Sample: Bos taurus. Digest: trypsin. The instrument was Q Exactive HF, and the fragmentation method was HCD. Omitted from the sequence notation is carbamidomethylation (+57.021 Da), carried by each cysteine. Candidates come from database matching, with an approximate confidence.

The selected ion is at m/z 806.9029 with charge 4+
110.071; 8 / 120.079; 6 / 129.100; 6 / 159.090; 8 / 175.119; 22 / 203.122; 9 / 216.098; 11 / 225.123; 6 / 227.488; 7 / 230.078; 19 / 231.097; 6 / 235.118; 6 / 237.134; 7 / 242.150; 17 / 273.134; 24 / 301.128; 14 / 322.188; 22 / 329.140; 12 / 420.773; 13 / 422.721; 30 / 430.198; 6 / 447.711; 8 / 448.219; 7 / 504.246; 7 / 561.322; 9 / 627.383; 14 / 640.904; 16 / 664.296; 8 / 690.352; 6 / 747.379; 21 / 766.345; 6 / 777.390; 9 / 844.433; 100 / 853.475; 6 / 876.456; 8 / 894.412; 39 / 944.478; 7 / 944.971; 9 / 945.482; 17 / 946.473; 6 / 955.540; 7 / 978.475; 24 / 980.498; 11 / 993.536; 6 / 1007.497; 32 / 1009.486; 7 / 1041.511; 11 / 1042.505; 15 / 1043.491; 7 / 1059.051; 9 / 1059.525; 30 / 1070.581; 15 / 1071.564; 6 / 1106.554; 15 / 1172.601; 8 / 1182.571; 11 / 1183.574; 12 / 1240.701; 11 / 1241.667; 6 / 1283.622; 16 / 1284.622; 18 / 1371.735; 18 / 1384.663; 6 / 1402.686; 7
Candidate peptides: {"VMPHTEAQIVNTETGTLTELNTPGELCIR": "99%"}
Mods: only the fixed ones
Monoisotopic mass: 3223.5853 Da
Precursor error: -0.9 ppm
Explained intensity: 57%
From protein: Medium-chain acyl-CoA ligase ACSF2, mitochondrial (ACSF2, Q17QJ1)
Protein positions: 436-464
Taxon: Bos taurus
Residues whose order the peaks leave open: M2-A7, N11-L17, T18-E19, L26-I28
Annotation: imm. H = 110.071, y1 = 175.119, a2 = 203.122, internal NT = 216.098, internal TE = 231.097, internal PH = 235.118, internal QI = 242.150, y7(2+) = 422.721, b8(2+) = 447.711, b9(2+) = 504.246, y4 = 561.322, y5 = 690.352, y6 = 747.379, b7 = 766.345, y7 = 844.433, b8 = 894.412, y8 = 945.482, b9 = 1007.497, y9-18 = 1041.511, y28(3+) = 1042.505, y9 = 1059.525, b10 = 1106.554, y10 = 1172.601, b22-17(2+) = 1182.571, y11-18 = 1283.622, y11-17 = 1284.622, y12-18 = 1384.663, y12 = 1402.686